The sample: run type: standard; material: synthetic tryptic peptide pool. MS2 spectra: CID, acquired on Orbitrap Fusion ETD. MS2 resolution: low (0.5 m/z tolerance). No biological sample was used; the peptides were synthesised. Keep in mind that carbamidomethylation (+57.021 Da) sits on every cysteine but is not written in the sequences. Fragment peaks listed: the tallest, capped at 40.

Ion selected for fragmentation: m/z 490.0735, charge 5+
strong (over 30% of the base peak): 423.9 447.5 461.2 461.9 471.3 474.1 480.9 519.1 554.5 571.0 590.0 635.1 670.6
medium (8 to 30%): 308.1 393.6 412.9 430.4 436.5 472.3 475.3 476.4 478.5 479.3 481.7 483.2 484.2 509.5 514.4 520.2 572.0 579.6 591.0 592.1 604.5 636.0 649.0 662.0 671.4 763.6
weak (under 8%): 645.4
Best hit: IHLRPPSPEIQAADPPTPRPTR - 90%
Modifications: none
Molecular formula: C108H176N34O31
Theoretical neutral mass: 2445.3241 Da
Backbone bonds with an ion: 7 of 21
Order not shown by the fragments: I1-E9, P16-R22
Annotation:
- y7^2+, 412.9
- y8^2+, 461.2
- y10^2+, 554.5
- y11^2+, 590.0
- y12^3+, 436.5
- y13^3+, 474.1
- b9^2+, 514.4
- b10^2+, 571.0
- b11^2+, 635.1
- b11^3+, 423.9
- b12^2+, 670.6
- b12^3+, 447.5
- b13^3+, 471.3
- b14^2+, 763.6